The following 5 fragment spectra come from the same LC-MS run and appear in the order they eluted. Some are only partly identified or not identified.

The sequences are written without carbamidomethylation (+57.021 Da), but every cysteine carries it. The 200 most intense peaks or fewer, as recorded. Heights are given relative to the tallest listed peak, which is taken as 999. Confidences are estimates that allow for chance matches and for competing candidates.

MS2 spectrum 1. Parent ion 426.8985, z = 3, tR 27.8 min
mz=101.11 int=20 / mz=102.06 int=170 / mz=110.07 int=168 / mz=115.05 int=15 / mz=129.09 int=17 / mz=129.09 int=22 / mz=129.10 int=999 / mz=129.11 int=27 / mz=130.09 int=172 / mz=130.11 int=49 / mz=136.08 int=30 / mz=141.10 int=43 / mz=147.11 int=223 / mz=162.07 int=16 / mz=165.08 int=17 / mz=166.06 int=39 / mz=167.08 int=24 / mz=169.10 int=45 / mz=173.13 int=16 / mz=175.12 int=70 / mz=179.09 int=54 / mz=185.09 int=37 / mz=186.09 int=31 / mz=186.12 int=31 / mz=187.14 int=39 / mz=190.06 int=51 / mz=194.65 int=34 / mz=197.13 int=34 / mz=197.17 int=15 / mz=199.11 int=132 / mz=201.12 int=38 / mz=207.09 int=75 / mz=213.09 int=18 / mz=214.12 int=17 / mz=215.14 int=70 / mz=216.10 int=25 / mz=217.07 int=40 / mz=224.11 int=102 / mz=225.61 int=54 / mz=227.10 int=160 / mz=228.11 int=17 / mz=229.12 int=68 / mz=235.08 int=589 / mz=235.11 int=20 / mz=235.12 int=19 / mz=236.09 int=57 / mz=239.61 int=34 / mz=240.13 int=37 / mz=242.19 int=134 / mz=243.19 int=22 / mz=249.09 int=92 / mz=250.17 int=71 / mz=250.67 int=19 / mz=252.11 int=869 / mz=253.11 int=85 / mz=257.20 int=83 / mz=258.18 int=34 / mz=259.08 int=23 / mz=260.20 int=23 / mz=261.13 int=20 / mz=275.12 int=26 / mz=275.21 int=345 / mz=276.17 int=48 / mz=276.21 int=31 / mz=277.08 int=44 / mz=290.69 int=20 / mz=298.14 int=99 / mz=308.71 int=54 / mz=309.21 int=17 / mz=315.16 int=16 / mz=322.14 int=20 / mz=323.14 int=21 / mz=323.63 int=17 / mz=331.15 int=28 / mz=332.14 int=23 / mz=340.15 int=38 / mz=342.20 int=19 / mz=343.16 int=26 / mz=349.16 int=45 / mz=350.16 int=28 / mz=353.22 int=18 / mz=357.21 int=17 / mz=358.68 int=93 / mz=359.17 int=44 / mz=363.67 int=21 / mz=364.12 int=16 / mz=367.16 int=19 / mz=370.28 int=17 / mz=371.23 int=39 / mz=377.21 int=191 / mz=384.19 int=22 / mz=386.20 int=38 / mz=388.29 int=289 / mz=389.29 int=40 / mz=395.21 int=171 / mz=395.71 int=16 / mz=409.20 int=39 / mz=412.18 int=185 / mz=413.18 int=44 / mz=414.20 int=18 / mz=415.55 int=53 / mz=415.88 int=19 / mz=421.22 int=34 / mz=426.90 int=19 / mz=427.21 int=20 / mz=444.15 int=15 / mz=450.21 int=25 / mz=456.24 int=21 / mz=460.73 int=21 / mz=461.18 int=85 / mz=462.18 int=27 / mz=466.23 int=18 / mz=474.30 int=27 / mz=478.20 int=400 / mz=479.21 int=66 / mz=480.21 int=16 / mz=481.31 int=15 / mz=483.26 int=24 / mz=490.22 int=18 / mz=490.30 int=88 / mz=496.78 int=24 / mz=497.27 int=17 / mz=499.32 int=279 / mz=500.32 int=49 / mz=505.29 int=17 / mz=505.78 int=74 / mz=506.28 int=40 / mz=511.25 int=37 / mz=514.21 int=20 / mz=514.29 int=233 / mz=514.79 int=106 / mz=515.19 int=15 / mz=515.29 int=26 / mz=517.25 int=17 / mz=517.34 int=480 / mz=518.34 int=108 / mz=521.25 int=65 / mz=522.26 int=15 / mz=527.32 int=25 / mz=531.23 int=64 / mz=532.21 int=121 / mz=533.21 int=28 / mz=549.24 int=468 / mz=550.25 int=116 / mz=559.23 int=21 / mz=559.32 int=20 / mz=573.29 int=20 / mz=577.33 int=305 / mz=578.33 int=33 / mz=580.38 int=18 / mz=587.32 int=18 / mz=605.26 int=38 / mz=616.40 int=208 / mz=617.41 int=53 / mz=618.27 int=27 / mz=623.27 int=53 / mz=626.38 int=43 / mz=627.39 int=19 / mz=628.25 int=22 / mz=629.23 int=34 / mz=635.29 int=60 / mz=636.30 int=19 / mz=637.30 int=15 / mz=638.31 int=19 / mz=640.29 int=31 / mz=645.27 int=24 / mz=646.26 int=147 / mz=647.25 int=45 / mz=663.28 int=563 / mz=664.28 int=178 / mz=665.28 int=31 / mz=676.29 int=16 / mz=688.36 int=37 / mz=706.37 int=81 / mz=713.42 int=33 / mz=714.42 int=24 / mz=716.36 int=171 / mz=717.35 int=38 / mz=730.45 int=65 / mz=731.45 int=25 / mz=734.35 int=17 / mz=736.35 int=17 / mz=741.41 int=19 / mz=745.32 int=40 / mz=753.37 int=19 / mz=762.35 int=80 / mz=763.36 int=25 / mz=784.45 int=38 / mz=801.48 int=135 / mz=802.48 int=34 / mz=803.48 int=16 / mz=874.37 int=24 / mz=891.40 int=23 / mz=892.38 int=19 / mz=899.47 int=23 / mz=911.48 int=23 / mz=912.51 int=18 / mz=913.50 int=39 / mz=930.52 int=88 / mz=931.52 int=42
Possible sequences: unassigned
Some peaks fit a peptide that may have been co-isolated: M[Oxidation]ESITTR, charge 2, m/z 427.21; its peaks: y1+ 175.12, y2+ 276.17, b2+ 277.08, b3+ 364.12, y3+ 377.21, y4+ 490.30, y5+ 577.33, y6+ 706.37

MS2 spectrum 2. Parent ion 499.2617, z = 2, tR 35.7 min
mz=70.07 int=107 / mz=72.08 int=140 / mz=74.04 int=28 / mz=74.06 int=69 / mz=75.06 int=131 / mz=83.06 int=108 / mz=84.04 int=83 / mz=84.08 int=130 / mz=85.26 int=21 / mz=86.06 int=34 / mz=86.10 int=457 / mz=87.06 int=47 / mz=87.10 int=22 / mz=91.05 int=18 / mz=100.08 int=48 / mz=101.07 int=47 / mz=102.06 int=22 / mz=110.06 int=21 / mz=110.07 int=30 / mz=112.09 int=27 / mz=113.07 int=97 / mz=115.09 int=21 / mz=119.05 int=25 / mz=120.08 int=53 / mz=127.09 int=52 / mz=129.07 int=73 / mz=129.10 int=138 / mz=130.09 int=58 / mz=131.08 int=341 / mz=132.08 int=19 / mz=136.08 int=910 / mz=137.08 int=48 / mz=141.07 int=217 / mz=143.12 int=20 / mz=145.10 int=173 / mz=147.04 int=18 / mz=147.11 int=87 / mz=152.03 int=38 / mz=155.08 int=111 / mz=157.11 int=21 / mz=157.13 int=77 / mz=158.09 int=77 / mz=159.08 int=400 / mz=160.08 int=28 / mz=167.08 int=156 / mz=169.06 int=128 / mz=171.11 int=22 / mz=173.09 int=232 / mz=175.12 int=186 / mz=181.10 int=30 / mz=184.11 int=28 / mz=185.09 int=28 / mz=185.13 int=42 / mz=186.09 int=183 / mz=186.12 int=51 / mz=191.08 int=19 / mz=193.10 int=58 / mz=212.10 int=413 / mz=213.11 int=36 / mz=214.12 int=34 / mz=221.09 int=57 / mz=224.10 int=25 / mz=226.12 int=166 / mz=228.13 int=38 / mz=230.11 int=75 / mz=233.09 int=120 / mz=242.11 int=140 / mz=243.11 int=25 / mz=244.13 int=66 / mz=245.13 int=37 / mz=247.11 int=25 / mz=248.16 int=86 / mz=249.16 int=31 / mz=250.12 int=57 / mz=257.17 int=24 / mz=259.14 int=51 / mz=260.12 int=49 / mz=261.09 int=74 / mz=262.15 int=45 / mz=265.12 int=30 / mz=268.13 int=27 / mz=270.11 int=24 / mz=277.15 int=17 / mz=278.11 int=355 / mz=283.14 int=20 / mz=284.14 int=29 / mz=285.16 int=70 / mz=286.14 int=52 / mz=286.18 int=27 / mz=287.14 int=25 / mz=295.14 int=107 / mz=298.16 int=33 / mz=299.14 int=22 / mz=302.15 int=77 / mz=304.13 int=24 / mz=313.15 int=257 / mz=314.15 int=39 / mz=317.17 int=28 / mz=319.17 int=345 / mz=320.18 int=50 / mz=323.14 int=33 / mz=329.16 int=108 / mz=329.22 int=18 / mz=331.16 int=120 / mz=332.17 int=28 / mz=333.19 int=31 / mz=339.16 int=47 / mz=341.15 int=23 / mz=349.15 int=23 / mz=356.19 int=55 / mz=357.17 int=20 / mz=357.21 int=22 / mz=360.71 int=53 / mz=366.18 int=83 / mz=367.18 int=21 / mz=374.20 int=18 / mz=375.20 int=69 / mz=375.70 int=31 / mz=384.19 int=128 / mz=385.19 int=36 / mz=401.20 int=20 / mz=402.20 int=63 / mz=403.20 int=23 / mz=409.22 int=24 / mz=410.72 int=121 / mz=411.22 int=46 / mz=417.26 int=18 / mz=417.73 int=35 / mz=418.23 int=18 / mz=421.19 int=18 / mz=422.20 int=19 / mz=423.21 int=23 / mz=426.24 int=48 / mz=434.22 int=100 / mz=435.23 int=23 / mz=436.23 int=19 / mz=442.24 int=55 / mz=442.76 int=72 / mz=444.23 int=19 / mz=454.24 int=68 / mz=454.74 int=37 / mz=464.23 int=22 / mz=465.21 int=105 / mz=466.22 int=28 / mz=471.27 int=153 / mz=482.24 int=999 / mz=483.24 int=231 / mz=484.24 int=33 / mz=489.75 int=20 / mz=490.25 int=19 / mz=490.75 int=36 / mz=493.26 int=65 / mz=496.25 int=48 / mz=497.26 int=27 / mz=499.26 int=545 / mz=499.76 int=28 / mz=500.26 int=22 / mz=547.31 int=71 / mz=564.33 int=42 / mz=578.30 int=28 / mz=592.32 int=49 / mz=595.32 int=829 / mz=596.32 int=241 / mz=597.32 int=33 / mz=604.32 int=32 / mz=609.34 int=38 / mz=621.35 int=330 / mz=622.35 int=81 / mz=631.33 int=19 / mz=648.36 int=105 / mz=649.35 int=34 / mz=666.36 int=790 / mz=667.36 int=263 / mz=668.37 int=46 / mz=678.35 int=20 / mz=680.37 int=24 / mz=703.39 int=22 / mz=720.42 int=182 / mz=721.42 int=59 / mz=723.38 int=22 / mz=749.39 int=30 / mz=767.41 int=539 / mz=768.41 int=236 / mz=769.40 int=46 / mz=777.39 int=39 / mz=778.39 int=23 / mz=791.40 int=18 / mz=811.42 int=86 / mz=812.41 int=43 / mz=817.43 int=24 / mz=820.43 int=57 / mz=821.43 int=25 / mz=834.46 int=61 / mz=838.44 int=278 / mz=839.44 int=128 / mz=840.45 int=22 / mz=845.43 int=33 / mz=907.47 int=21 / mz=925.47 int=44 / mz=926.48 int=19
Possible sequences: {"YNVGFNRK": "75%"}
Peak assignments:
- 72.08: imm(V)
- 84.08: imm(K-NH3)
- 87.06: imm(N)
- 112.09: imm(R-NH3)
- 120.08: imm(F)
- 129.10: y1-H2O+
- 130.09: y1-NH3+
- 136.08: imm(Y)
- 137.08: imm(Y) isotope
- 147.11: y1+
- 250.12: a2+
- 261.09: b2-NH3+
- 278.11: b2+
- 360.71: y6++
- 409.22: y7-NH3++
- 417.26: y3+
- 417.73: y7++
- 490.75: p-NH3++
- 564.33: y4+
- 604.32: y5-NH3+
- 621.35: y5+
- 622.35: y5+ isotope
- 703.39: y6-NH3+
- 720.42: y6+
- 721.42: y6+ isotope
- 817.43: y7-NH3+
- 834.46: y7+

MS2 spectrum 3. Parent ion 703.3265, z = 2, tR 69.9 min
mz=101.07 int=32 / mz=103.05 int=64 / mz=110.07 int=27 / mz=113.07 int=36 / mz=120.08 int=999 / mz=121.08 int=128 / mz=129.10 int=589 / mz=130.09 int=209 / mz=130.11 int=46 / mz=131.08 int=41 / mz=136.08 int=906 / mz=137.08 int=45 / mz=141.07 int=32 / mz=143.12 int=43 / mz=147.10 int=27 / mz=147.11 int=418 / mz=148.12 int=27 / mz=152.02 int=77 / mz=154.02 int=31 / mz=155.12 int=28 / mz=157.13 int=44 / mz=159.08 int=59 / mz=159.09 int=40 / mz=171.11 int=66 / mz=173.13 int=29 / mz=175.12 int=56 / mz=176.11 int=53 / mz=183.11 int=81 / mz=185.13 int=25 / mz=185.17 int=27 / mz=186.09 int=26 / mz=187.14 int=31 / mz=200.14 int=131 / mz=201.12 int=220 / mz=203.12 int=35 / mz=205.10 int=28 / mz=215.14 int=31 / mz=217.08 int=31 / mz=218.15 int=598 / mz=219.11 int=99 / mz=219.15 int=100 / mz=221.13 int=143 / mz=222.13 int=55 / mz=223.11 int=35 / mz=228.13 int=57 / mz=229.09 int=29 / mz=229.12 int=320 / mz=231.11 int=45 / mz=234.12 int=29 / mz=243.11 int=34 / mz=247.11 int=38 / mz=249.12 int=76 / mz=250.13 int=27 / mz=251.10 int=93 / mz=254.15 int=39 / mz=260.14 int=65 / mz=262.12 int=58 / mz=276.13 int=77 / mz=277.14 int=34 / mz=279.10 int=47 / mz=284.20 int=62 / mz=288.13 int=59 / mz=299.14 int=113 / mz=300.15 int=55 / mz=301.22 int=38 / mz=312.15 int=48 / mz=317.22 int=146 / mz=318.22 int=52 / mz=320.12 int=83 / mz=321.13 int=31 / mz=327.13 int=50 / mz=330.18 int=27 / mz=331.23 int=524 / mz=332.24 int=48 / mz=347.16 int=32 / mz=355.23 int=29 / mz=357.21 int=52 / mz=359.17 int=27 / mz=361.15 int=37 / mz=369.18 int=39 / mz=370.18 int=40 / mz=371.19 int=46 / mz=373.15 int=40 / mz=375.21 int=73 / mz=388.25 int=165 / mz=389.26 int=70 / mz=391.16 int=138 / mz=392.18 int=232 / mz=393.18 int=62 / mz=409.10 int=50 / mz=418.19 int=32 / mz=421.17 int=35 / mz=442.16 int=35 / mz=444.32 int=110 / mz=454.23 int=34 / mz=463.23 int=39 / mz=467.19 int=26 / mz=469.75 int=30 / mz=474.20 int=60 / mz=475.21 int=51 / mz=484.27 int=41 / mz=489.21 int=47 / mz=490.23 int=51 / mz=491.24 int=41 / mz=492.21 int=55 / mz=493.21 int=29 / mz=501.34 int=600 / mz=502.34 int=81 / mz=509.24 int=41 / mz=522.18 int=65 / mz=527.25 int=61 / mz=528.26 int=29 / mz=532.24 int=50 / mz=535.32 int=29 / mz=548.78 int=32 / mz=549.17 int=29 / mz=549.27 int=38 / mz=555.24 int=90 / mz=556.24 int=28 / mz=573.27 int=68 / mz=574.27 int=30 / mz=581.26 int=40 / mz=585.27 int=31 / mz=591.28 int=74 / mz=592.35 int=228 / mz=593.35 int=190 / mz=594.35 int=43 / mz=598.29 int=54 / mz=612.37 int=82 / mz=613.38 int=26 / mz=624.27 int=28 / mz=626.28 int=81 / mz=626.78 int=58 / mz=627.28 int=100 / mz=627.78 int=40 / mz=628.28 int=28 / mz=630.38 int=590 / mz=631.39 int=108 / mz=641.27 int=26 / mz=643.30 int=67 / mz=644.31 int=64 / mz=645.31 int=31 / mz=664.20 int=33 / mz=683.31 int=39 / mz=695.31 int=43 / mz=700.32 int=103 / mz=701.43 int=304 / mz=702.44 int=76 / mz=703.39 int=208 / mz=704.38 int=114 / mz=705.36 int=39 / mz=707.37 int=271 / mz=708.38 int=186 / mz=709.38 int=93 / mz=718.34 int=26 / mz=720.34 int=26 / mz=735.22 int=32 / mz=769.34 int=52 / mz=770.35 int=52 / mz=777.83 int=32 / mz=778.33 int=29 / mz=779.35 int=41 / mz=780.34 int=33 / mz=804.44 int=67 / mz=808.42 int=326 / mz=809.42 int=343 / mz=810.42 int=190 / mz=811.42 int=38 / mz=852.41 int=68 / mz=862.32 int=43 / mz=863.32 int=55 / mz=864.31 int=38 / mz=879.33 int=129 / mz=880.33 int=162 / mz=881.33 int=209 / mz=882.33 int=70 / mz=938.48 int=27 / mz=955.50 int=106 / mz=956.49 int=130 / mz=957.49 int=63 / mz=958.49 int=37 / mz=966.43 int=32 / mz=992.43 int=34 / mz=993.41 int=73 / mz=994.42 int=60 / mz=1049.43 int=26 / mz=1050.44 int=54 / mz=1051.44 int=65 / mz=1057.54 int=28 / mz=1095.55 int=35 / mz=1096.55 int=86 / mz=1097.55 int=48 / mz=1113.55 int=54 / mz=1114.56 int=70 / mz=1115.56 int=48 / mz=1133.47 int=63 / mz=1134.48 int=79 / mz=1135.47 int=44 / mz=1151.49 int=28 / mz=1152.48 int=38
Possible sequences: unidentified

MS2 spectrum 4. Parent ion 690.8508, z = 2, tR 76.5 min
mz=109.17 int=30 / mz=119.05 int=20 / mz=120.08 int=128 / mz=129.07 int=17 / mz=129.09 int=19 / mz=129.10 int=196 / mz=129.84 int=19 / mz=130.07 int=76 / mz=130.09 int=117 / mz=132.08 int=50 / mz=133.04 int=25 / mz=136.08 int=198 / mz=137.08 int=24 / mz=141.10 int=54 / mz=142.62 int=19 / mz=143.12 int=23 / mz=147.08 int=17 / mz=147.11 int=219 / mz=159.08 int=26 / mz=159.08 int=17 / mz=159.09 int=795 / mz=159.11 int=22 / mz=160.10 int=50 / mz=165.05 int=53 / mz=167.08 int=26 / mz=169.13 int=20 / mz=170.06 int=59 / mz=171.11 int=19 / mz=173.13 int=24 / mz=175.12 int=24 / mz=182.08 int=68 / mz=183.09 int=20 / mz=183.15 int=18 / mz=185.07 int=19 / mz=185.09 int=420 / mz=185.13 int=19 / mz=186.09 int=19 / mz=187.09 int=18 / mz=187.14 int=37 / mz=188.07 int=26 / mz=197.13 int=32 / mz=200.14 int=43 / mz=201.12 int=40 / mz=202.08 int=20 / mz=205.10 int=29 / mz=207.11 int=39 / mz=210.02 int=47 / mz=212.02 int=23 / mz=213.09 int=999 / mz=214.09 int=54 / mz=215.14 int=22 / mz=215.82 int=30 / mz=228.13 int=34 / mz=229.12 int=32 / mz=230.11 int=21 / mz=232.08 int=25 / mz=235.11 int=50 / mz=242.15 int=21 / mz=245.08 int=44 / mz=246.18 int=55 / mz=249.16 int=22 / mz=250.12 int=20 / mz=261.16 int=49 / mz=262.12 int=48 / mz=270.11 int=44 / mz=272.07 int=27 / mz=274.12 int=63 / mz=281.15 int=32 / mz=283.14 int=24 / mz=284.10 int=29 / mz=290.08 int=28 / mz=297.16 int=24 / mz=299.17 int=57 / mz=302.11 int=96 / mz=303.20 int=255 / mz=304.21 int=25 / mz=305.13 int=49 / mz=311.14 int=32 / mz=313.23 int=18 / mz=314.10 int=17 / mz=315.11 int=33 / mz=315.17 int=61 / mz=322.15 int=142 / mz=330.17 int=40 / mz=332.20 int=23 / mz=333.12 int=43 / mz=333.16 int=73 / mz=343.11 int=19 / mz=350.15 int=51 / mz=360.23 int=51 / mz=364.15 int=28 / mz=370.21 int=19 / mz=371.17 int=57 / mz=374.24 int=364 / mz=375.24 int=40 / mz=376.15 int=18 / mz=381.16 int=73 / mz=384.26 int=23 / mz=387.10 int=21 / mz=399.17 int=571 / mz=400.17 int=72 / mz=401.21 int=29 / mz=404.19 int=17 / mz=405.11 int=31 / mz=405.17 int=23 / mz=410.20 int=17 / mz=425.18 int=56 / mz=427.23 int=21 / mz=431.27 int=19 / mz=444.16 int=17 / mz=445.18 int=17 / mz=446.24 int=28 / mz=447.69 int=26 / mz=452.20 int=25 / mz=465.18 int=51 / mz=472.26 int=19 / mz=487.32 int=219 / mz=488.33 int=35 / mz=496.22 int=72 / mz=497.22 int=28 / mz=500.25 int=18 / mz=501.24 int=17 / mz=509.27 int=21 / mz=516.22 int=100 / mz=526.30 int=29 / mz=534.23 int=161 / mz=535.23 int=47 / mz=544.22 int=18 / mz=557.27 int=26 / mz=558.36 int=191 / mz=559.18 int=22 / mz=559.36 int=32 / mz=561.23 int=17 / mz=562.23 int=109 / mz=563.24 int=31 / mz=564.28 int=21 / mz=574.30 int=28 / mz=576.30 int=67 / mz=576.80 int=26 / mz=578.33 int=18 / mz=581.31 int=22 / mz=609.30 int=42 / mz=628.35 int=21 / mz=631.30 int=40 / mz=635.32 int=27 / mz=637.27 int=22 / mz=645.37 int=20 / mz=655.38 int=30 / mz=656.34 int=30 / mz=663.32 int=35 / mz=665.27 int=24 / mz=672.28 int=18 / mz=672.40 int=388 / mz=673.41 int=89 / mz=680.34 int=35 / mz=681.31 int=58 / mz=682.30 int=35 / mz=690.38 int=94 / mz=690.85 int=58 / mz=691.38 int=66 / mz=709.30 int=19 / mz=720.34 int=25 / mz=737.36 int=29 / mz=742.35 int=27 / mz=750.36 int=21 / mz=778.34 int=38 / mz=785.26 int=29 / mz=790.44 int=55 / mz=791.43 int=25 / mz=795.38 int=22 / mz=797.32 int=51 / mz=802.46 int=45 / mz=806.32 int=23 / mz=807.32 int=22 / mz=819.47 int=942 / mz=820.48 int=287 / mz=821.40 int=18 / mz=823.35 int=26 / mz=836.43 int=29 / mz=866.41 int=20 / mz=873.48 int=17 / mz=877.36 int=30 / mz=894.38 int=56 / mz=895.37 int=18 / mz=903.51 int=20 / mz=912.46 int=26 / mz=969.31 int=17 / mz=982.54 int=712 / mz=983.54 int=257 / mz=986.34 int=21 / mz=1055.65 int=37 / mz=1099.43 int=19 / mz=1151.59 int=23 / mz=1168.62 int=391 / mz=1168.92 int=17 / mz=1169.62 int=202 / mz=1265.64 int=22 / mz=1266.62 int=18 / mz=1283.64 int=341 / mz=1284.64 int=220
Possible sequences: no confident match

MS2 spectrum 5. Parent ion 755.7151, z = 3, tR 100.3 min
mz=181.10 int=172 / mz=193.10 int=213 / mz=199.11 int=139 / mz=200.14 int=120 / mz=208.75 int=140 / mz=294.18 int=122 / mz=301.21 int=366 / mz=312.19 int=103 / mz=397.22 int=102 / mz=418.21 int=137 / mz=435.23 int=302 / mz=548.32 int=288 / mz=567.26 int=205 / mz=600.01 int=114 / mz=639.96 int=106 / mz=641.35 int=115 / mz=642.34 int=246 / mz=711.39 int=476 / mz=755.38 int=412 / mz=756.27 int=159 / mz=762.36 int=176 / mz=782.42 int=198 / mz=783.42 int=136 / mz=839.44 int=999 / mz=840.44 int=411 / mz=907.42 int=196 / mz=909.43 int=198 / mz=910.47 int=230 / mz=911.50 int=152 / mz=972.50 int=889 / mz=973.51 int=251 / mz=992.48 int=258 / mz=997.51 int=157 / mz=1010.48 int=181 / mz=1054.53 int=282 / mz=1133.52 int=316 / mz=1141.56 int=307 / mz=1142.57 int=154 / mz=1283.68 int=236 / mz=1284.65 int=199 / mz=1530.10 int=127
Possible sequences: unidentified

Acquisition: In terms of species, the sample is from Segatella baroniae B14. Prevotella bryantii B14 was grown anaerobically with or without monensin (ethanol vehicle control) and sampled over 72 h for label-free proteomics. The design compares monensin-treated and control cultures across time points, with triplicate cultures. Sample details: strain: B14; material: cells; medium: M2-B. Peptides were generated by digestion with trypsin. Instrument: Q Exactive HF; fragmentation: HCD.